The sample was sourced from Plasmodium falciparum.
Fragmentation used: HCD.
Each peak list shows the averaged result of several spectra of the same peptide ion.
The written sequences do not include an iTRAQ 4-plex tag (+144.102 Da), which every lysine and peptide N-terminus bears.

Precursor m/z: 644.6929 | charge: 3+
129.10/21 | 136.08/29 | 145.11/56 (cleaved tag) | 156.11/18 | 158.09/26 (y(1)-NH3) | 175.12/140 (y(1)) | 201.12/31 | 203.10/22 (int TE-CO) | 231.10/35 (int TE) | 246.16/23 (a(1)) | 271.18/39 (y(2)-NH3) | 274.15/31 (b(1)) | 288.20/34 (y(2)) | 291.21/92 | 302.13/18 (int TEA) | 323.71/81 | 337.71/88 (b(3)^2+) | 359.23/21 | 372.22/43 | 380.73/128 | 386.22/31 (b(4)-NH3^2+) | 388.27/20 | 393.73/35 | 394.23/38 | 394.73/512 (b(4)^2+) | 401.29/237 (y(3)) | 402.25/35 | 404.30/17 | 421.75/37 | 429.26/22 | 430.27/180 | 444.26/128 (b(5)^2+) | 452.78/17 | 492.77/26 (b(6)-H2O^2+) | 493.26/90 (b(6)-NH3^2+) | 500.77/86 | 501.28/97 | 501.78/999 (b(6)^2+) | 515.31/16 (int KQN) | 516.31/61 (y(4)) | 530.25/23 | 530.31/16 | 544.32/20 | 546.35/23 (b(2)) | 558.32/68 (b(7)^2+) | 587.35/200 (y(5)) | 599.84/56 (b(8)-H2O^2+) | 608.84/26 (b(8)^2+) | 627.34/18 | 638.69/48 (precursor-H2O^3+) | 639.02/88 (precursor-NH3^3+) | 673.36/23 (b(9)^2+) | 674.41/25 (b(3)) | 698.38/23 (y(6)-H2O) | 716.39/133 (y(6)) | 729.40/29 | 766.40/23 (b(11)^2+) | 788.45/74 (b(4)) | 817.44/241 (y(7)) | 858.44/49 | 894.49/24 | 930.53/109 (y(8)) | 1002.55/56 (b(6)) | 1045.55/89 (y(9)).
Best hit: EKQNVDITEADIIR (confidence 0.99)
Monoisotopic mass: 1931.0567 Da | Bonds covered: 13 of 13 | Order not shown by the fragments: none